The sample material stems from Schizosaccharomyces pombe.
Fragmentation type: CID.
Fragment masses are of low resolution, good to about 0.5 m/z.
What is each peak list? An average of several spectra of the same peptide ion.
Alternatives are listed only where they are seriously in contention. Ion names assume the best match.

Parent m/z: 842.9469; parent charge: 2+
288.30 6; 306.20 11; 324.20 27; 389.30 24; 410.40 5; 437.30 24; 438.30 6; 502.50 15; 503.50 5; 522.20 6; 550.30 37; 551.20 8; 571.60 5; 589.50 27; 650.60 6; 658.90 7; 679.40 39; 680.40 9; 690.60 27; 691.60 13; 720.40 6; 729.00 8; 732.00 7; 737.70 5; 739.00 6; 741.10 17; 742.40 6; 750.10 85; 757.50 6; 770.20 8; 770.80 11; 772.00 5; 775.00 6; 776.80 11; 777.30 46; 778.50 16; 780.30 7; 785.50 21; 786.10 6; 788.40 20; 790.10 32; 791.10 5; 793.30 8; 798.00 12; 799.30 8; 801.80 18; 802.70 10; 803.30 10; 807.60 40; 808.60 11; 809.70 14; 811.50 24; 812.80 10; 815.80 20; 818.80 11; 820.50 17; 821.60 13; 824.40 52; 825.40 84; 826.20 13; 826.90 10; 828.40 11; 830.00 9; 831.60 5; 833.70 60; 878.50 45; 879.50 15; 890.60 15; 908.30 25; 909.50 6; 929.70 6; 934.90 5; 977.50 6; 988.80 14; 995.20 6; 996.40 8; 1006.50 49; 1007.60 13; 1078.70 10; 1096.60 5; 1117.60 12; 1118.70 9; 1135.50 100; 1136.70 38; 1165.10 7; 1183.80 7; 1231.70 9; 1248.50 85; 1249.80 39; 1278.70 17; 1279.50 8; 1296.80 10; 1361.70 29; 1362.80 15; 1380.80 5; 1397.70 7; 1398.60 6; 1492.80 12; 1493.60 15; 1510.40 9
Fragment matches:
- 288.30: y2
- 389.30: y3
- 502.50: y4
- 589.50: y5
- 690.60: y6
- 777.30: y7
- 878.50: y8
- 1006.50: y9
- 1135.50: y10
- 1248.50: y11
- 1361.70: y12
- 750.10: y13^2
- 785.50: y14^2
- 324.20: b3
- 437.30: b4
- 550.30: b5
- 679.40: b6
- 807.60: b7
- 908.30: b8
- 1096.60: b10
- 1183.80: b11
- 1296.80: b12
- 1397.70: b13
- 1117.60: y10-H2O
- 1231.70: y11-NH3
- 306.20: b3-H2O
- 977.50: b9-H2O
- 1278.70: b12-H2O
- 1380.80: b13-NH3
- 1492.80: b14-H2O
- 522.20: a5
- 833.70: prec-H2O^2
- 438.30: b4 M+1
- 503.50: y4 M+1
- 551.20: b5 M+1
- 680.40: b6 M+1
- 691.60: y6 M+1
- 808.60: b7 M+1
- 879.50: y8 M+1
- 1007.60: y9 M+1
- 1118.70: y10-H2O M+1
- 1136.70: y10 M+1
- 1362.80: y12 M+1
- 1398.60: b13 M+1
Peptide call: DAHLLEQTSTSLTIR
Probability: 0.99
Next best: none in contention
Modified residues: none
Elemental formula: C71H121N21O26
Theoretical neutral mass: 1683.8792 Da
Bonds covered: 13 of 14
Source protein: Glucosidase 2 subunit alpha (gls2, Q9US55)
Location: 145-159
Organism: Schizosaccharomyces pombe